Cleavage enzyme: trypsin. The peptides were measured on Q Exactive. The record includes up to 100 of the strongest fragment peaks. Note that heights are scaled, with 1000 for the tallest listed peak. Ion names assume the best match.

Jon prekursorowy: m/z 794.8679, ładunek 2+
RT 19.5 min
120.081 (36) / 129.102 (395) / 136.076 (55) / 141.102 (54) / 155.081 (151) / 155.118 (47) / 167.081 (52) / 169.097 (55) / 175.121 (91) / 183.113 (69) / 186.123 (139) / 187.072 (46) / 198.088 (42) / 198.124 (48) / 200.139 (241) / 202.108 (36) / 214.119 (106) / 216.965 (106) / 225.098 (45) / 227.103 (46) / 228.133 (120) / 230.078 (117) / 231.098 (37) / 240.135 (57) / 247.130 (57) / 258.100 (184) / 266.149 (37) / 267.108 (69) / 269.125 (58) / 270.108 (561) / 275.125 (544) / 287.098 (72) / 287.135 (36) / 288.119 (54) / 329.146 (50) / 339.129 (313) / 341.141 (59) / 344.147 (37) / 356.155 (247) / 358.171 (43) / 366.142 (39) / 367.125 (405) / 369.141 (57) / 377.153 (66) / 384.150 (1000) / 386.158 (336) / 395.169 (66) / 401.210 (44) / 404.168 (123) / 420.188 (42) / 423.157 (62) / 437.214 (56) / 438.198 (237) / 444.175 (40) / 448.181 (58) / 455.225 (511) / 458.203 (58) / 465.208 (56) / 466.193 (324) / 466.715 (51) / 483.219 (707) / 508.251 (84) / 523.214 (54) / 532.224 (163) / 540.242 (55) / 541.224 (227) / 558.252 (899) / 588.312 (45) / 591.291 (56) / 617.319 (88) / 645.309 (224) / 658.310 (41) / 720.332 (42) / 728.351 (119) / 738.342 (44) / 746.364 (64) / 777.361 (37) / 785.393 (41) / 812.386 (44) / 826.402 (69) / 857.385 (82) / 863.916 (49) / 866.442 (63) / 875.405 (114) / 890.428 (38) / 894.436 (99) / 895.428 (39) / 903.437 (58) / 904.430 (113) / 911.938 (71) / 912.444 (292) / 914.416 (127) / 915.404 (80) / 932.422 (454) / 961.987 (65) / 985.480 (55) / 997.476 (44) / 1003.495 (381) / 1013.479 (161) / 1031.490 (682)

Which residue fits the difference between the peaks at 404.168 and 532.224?
Gap: 128.056 | Match: glutamine (Q) | Residue mass: 128.059

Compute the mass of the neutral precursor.
1587.721 Da [(m/z − 1.00728) × 2].

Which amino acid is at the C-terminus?
Glycine, i.e. G.

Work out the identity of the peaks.
558.252 -> y6; 275.125 -> b2 +HH; 404.168 -> b3 +E; 532.224 -> b4 +Q; 645.309 -> b5 +L; 746.364 -> b6 +T; 875.405 -> b7 +E; 932.422 -> b8 +G; 466.715 -> b8++; 1031.490 -> b9 +V; 444.175 -> y5-NH3; 540.242 -> y6-H2O; 541.224 -> y6-NH3; 386.158 -> b3-H2O; 728.351 -> b6-H2O; 857.385 -> b7-H2O; 914.416 -> b8-H2O; 915.404 -> b8-NH3; 458.203 -> b8-NH3++; 1013.479 -> b9-H2O; 247.130 -> a2; 617.319 -> a5; 904.430 -> a8; 1003.495 -> a9; 270.108 -> int. PGD; 287.098 -> int. GDN; 288.119 -> int. TEG; 329.146 -> int. DNV; 384.150 -> int. PGDN; 395.169 -> int. HEQ; 483.219 -> int. PGDNV; 508.251 -> int. HEQL

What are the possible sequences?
{"HHEQLTEGVPGDNVG": 0.99}